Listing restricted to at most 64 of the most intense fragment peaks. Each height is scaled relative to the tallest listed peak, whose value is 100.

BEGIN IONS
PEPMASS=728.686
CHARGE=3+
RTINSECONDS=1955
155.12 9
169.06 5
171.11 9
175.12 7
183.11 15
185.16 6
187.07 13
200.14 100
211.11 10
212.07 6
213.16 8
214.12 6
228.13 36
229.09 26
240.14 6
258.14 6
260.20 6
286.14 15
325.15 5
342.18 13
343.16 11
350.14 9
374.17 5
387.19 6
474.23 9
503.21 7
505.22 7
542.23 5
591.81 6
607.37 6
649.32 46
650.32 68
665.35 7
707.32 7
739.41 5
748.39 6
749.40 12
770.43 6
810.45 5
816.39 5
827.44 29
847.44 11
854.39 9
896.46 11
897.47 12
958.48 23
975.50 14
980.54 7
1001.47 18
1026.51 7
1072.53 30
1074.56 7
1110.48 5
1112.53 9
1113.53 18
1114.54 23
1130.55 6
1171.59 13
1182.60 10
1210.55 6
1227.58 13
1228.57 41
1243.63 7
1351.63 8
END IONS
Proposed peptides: {"TPNDDKYEFVQDTEELIK": "60%"}
Fragment matches:
  260.20 y2
  847.44 y7
  975.50 y8
  1074.56 y9
  1110.48 b9
  958.48 y8-NH3
  171.11 a2
Apparently also in the isolation window: EGVVNMGYYGVLR, charge 2, m/z 728.87; its peaks: y1 175.12, b2 187.07, b3 286.14, y6 770.43, y7 827.44, y9 1072.53, y10 1171.59

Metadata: Recorded for this sample: organism: Plasmodium falciparum; strain: NF54; extract: streptavidin pull-down of biotinylated proteins; method: nanoLC-MS/MS Orbitrap Exploris 480 DDA positive mode. Proteolysis: trypsin. Fragmentation technique: HCD.